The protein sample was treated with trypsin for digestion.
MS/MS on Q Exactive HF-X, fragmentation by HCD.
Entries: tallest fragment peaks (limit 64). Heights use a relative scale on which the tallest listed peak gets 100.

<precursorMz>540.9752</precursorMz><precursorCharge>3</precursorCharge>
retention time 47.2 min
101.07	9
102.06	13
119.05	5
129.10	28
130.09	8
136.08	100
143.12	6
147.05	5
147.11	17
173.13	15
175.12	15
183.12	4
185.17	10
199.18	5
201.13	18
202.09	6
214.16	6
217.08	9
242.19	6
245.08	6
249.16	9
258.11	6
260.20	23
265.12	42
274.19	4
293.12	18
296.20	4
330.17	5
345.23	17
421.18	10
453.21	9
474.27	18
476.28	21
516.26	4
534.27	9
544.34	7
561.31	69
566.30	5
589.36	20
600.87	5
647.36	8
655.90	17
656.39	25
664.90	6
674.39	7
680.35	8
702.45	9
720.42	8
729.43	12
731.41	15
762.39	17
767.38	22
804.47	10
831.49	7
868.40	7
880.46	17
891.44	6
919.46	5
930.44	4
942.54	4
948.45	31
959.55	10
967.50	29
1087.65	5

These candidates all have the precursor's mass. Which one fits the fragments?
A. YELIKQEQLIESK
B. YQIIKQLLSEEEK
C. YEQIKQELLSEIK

Option C, YEQIKQELLSEIK. Totals of matched b and y ions: 6 for A, 4 for B and 14 for C.

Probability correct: 99%
Ions assigned:
ion	m/z
immonium Q	101.07
immonium E	102.06
y1-H2O	129.10
y1-NH3	130.09
immonium Y	136.08
y1	147.11
int. LS-CO	173.13
int. LS-H2O	183.12
int. LS	201.13
int. SE	217.08
y2-H2O	242.19
int. EQ	258.11
y2	260.20
a2	265.12
b2	293.12
int. LSE	330.17
b3	421.18
y4	476.28
y5	589.36
y10 2+	600.87
y11-H2O 2+	655.90
y11-NH3 2+	656.39
y11 2+	664.90
y6	702.45
y12-H2O 2+	720.42
y12 2+	729.43
y7	831.49
b7	919.46
y8	959.55
y9	1087.65
Apparently also in the isolation window: ERFTLDEGLSEAVR, 3+, precursor 541.29. Ions: y1 175.12, y2 274.19, y3 345.23, y4 474.27, y5 561.31, b5 647.36, y6 674.39, y7 731.41, b6 762.39, b7 891.44, b8 948.45